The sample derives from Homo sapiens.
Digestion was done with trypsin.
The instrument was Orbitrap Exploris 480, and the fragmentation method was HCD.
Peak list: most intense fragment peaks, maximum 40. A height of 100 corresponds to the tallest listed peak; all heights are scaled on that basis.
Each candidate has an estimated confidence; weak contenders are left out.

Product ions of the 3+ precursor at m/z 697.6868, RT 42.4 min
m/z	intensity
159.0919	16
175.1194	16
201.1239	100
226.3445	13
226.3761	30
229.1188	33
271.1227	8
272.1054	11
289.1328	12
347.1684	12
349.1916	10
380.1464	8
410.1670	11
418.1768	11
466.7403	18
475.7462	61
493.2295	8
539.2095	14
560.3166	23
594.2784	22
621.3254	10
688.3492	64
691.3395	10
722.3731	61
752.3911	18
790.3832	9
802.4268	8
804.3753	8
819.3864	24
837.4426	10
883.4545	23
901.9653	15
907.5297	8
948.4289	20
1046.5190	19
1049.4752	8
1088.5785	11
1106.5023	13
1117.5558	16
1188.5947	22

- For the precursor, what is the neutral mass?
  2090.039 Da [(m/z − 1.00728) × 3].

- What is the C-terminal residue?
  R (arginine).

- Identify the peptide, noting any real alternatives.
  C[Carbamidomethyl]KEAVTTIAAYWHGTQVR
ID confidence: 0.99
Alternative assignments: nothing close

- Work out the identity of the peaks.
  - Imm-W, 159.0919
- y1, 175.1194
- b2-H2O, 271.1227
- b2-NH3, 272.1054
- b2, 289.1328
- y6++, 349.1916
- b3, 418.1768
- y5, 560.3166
- y13++, 752.3911
- b7, 790.3832
- y15++, 837.4426
- y7, 883.4545
- y16++, 901.9653
- y8, 1046.5190
- y9, 1117.5558
- y10, 1188.5947
Likely interfering peptide: EGTGTEMPMIGDR, 2+, precursor 697.31. Ions: y3 347.1684, y6 688.3492, y7 819.3864, y8 948.4289, y9 1049.4752, y10 1106.5023